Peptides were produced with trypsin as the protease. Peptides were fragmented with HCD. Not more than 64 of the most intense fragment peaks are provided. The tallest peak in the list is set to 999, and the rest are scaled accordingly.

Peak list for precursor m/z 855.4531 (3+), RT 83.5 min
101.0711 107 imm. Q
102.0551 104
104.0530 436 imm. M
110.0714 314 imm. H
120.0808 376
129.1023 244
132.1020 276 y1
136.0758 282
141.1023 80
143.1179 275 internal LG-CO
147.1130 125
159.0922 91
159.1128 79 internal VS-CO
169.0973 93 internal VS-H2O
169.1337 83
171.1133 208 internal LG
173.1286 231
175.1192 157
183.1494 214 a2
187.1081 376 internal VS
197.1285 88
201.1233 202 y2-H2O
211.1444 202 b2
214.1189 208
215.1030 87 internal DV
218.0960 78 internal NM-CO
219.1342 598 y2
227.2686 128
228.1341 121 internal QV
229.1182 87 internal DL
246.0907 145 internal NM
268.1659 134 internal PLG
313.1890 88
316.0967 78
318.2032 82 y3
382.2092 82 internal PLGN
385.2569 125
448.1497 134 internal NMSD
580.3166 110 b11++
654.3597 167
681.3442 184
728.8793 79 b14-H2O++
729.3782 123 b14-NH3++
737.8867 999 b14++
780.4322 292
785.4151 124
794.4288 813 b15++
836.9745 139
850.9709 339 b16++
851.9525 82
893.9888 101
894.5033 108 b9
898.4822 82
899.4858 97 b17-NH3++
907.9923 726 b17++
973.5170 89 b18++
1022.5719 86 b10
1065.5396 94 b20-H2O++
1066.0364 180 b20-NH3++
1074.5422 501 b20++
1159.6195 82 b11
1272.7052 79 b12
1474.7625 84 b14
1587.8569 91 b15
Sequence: LPLGNATQVQHLSDLLNMSDVVSL [0.99]
Modifications: none; Theoretical neutral mass: 2563.3316 Da; Error: +2.3 ppm; Intensity explained: 71%; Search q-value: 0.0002; Neutral mass: 2563.337 Da; Cleavage: one end was not made by the enzyme